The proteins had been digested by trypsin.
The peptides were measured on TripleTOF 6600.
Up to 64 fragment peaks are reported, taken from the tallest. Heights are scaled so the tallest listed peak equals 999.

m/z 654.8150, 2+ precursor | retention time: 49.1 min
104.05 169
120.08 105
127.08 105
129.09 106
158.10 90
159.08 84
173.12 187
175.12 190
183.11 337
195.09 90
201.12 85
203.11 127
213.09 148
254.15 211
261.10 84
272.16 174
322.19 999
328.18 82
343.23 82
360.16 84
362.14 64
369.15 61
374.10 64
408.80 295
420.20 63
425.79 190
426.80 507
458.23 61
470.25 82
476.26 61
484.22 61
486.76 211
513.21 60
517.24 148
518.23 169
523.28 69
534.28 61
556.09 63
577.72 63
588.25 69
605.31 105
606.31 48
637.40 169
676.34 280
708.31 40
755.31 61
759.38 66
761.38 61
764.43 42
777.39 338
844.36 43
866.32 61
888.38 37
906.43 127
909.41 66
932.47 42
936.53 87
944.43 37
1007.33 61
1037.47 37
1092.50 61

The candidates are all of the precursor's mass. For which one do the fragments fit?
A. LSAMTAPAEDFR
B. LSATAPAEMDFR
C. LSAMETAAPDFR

C (LSAMETAAPDFR). Matched ions (b and y): 5 for A, 4 for B and 7 for C.

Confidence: high
Annotated peaks: 322.19 [y2], 777.39 [y7], 183.11 [b2-H2O], 676.34 [y6], 254.15 [b3-H2O], 175.12 [y1], 272.16 [b3], 104.05 [imm(M)], 517.24 [y4-NH3], 906.43 [y8], 759.38 [y7-H2O], 1037.47 [y9]